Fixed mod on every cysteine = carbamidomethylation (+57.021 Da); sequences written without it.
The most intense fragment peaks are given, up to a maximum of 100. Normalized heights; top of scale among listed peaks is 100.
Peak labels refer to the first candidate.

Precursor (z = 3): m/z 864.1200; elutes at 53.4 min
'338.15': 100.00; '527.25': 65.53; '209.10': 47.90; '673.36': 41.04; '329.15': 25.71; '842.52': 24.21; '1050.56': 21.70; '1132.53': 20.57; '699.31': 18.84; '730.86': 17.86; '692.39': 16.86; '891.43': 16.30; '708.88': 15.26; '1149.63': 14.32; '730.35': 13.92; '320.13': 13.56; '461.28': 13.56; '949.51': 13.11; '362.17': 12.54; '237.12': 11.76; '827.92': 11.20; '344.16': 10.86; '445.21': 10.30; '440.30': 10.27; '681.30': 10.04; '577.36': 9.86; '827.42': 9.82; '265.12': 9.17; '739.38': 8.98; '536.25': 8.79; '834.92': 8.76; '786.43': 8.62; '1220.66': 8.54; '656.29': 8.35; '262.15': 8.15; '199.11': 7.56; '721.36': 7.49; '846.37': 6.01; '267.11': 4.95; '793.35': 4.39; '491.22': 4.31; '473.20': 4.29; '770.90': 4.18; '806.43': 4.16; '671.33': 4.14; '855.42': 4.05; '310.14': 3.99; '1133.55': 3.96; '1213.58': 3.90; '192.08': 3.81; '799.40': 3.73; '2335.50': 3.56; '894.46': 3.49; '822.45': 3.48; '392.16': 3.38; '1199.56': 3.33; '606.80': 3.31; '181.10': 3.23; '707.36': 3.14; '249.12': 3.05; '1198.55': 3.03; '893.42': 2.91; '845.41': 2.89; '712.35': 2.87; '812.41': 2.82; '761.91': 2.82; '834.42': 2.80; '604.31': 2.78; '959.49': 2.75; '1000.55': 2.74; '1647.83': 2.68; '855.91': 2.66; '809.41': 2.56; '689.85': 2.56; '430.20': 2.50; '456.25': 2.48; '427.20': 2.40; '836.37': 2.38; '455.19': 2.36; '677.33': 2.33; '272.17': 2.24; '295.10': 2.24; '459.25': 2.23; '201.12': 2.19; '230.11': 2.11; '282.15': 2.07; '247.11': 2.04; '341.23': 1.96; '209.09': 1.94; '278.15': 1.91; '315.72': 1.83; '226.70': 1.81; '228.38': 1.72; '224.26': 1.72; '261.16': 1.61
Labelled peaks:
341.23  b_3
440.30  b_4
459.25  b_8-17^2
461.28  y_4
577.36  b_5
604.31  b_11^2
673.36  y_6
677.33  b_12-17^2
692.39  b_6
712.35  b_13-18^2
721.36  b_13^2
770.90  b_14^2
806.43  b_7
812.41  b_15-18^2
949.51  y_8
959.49  b_17^2
1050.56  y_9
1149.63  y_10
1220.66  y_11
Proposed peptide: RAIVHDNKDGTYAVTYIPDKTGR 99%
Elemental formula: C113H180N34O36
Monoisotopic mass: 2589.3299 Da
Precursor error: +3.2 ppm
Intensity explained: 21%
Cleavages seen: 12 of 22
Protein: Filamin-B (FLNB, O75369)
Protein positions: 1565-1587
Taxon: Homo sapiens
Precursor neutral mass: 2589.338 Da
Order not shown by the fragments: R1-I3, K8-T11, Y16-I17, P18-D19, K20-R23

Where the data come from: The analysed material came from Homo sapiens. Sample conditions: material: colon mucosa biopsy (sigmoid); clinical group: ulcerative colitis (non-inflamed tissue); method: nanoLC C18, Q Exactive Plus, positive DDA, label-free. Proteolysis was carried out with trypsin. Note that fragmentation was by HCD.